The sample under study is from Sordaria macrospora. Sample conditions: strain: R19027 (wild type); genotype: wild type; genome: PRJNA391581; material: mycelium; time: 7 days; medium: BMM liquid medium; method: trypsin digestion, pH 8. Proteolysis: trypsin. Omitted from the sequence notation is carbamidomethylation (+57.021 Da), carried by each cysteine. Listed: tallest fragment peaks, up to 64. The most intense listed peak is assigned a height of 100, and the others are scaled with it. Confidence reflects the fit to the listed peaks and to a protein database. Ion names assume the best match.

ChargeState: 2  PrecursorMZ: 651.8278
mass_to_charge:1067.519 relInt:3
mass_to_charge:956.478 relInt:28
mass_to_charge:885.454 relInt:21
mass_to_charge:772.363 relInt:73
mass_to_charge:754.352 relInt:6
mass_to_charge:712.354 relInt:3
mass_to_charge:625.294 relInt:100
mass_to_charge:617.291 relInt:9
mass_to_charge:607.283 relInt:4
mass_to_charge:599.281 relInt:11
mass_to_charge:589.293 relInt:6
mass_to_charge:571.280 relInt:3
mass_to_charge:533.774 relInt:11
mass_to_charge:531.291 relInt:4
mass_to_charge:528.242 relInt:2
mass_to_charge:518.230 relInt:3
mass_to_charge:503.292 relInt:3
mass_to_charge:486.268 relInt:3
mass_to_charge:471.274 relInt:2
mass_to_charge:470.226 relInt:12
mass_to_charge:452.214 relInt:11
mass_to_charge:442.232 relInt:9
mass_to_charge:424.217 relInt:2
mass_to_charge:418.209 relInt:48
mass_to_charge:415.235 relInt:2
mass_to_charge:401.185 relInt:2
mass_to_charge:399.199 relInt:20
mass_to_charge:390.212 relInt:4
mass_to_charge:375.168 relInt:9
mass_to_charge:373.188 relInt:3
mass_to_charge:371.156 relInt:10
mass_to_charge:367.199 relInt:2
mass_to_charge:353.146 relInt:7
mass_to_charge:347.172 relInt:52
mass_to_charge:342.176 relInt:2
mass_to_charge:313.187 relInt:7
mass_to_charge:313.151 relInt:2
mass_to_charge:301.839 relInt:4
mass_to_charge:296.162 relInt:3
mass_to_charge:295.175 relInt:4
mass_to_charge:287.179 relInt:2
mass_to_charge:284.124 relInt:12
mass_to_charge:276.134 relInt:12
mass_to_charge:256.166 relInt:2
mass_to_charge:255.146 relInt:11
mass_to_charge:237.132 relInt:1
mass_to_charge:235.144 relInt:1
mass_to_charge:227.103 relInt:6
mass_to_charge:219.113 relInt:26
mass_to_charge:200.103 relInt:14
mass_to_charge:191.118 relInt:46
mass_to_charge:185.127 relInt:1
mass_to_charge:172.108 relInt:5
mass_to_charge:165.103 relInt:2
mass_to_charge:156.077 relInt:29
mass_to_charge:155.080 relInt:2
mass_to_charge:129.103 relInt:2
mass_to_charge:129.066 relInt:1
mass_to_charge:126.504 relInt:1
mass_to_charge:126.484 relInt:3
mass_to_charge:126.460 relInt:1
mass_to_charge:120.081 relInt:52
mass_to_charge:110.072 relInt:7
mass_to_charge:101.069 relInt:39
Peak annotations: 110.072 [imm H], 120.081 [imm F], 156.077 [y1], 172.108 [QA-CO internal], 185.127 [AI internal], 191.118 [a2], 200.103 [QA internal], 219.113 [b2], 227.103 [PE internal], 255.146 [y2], 276.134 [FQ internal], 284.124 [PEG internal], 313.151 [y6²⁺], 313.187 [QAI internal], 342.176 [y3], 347.172 [b3], 371.156 [PEGS internal], 390.212 [a4], 399.199 [y4], 401.185 [b4-NH3], 418.209 [b4], 470.226 [PEGSV internal], 528.242 [y5], 531.291 [b5], 533.774 [y10-H2O²⁺], 607.283 [y6-H2O], 625.294 [y6], 754.352 [y7-H2O], 772.363 [y7], 885.454 [y8], 956.478 [y9], 1067.519 [y10-NH3]
Peptide: AFQAIFPEGSVH
Confidence: confident
Precursor mass error: +0.5 ppm; Backbone bonds with an ion: 10 of 11; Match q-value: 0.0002; From protein: Protein-serine/threonine kinase (SMACR_01802, A0A8S9A082); Position in protein: 40-51; Organism: Sordaria macrospora; Measured neutral mass: 1301.641 Da